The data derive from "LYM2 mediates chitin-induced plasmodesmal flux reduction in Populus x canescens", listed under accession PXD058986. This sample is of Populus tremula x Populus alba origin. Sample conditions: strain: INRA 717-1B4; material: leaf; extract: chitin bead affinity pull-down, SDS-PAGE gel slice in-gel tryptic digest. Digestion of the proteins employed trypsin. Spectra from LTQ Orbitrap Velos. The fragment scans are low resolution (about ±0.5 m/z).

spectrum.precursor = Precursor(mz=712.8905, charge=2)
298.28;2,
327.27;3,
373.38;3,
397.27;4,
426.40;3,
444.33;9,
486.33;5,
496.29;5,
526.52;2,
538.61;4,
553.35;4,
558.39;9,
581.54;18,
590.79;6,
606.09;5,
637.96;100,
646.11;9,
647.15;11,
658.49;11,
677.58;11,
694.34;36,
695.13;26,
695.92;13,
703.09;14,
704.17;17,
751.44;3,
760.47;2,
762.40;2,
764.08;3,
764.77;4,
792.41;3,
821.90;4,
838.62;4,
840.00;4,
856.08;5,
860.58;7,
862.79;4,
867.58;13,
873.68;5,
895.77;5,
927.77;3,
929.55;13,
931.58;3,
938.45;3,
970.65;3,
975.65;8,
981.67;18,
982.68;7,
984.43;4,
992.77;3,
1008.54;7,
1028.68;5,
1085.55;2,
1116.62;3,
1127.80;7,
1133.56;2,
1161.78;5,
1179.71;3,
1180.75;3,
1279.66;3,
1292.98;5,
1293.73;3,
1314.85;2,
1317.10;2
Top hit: SPIVVGNTVNPTLN
Confidence: 0.99
Modifications: none
Elemental formula: C62H105N17O21
Bond coverage: 7 of 13
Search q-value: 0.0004
Observed mass: 1423.766 Da
Identified fragments: {"b3": 298.28, "b4": 397.27, "y4-18": 426.40, "y4": 444.33, "b5": 496.29, "b6": 553.35, "y5": 558.39, "precursor-18^2": 704.17, "b8-17": 751.44, "b9": 867.58, "y9": 929.55, "b10": 981.67, "b10 13C": 982.68, "y10": 1028.68, "y11": 1127.80, "b12-18": 1161.78, "b12": 1179.71}